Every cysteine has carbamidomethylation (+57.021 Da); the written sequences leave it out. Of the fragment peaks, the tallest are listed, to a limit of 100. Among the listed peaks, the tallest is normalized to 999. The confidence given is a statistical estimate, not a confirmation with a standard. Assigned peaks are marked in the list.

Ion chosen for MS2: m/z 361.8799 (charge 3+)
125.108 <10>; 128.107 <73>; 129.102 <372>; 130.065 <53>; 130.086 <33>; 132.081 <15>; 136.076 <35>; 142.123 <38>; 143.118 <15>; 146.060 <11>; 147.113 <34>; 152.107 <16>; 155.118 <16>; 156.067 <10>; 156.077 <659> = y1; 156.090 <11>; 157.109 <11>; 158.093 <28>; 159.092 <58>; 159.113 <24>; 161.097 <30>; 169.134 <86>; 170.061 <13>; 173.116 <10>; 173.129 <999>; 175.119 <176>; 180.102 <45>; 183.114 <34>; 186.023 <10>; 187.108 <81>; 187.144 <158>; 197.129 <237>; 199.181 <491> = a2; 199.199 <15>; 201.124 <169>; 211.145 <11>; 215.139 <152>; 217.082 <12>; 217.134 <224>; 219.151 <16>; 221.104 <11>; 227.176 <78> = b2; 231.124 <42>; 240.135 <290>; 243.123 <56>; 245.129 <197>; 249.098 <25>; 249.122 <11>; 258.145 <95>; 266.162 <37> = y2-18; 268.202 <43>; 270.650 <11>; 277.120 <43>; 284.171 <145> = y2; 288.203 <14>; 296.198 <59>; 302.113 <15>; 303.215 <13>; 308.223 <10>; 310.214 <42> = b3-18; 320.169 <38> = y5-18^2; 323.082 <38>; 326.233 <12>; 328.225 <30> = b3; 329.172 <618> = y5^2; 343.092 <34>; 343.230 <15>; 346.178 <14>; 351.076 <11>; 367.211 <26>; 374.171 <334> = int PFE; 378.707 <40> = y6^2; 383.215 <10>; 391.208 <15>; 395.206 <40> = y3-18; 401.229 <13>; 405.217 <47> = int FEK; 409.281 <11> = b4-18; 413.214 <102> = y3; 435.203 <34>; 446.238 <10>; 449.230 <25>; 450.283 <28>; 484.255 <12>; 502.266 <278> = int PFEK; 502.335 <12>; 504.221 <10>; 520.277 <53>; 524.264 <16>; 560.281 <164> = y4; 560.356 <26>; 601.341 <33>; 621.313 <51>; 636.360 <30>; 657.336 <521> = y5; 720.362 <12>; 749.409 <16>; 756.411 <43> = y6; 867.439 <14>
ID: LLTVPFEKH
Est. probability: 0.99
PTMs: none
Formula: C52H82N12O13
Calculated monoisotopic mass: 1082.6124 Da
Intensity explained: 43%
Bonds covered: 7 of 8
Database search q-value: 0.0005
Residues whose order the peaks leave open: none

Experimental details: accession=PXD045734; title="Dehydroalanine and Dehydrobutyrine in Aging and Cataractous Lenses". Organism: Homo sapiens. The sample: material: lens fiber cells; extract: urea-insoluble fraction; lens region: cortex. Protein cleavage by trypsin. The instrument was Q Exactive, and the fragmentation method was HCD.